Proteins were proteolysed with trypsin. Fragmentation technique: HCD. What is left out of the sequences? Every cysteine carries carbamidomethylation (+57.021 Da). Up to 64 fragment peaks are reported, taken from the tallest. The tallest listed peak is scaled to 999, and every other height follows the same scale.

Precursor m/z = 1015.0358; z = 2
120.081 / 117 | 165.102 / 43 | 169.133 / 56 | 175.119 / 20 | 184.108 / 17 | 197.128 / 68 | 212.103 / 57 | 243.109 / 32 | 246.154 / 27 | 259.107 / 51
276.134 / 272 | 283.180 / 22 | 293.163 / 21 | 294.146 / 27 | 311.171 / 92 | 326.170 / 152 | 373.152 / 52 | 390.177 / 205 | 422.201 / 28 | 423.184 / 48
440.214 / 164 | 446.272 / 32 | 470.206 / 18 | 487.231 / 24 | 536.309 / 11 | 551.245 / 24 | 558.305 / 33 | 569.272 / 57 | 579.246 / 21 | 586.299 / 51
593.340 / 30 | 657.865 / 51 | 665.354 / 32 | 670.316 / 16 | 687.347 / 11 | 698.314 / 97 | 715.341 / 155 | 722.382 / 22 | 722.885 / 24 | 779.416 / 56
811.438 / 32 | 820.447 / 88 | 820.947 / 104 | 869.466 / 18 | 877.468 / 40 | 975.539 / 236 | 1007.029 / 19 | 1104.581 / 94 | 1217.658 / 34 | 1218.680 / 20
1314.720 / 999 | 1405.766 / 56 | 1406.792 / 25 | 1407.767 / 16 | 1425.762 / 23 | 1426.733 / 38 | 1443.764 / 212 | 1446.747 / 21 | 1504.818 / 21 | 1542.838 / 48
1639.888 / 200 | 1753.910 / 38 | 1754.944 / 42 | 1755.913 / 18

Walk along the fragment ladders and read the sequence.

In neutral form, the 2+ precursor at m/z 1015.0358 has a mass of 2028.057 Da.

From a start of water plus a proton (19.018), the y ions read from the C-terminal end:
y1 175.119: +156.101 = R
y2 246.154: +71.035 = A
y4 446.272: +200.118 = a gap that fits L/I + S, or T + V (order open)
y5 593.340: +147.068 = F
y6 779.416: +186.076 = W
y8 975.539: +196.123 = a gap that fits P + V (order open)
y9 1104.581: +129.042 = E
y10 1217.658: +113.077 = L/I
y11 1314.720: +97.062 = P
y12 1443.764: +129.044 = E
y13 1542.838: +99.074 = V
y14 1639.888: +97.050 = P
Whole peptide (MH+) minus the last y ion: 389.18 = a gap (residues unknown)

b series (read from the N-terminus; start 1.007, a proton):
b2 276.134: +275.127 = a gap that fits F + Q, or K + M(+15.99) (order open)
b3 390.177: +114.043 = N
b4 487.231: +97.054 = P
b5 586.299: +99.068 = V
b6 715.341: +129.042 = E

Result: {275.127}NPVEPLE{196.123}WF{200.118}AR, incomplete where a mass is shown. Each L may be isoleucine.

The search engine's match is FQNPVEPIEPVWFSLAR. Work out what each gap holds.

FQ accounts for the 275.127 gap (calc. 275.127).
PV accounts for the 196.123 gap (calc. 196.121).
SL accounts for the 200.118 gap (calc. 200.116).
The peptide's calculated mass is 2028.047 Da.

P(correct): 99%
Fragment annotation: {"175.119": "y1", "246.154": "y2", "446.272": "y4", "593.340": "y5", "779.416": "y6", "975.539": "y8", "1104.581": "y9", "1217.658": "y10", "1314.720": "y11", "657.865": "y11++", "1443.764": "y12", "722.382": "y12++", "1542.838": "y13", "1639.888": "y14", "820.447": "y14++", "1753.910": "y15", "877.468": "y15++", "276.134": "b2", "390.177": "b3", "487.231": "b4", "586.299": "b5", "715.341": "b6", "1425.762": "y12-H2O", "1426.733": "y12-NH3", "811.438": "y14-H2O++", "259.107": "b2-NH3", "373.152": "b3-NH3", "470.206": "b4-NH3", "569.272": "b5-NH3", "698.314": "b6-NH3", "558.305": "a5", "687.347": "a6", "169.133": "PV-CO internal", "184.108": "NP-CO internal", "197.128": "PV internal", "212.103": "NP internal", "243.109": "QN internal", "311.171": "NPV internal", "326.170": "PVE internal", "440.214": "NPVE internal", "536.309": "PVEPI internal", "665.354": "PVEPIE internal", "120.081": "imm F", "722.885": "y12++ iso1", "820.947": "y14++ iso1"}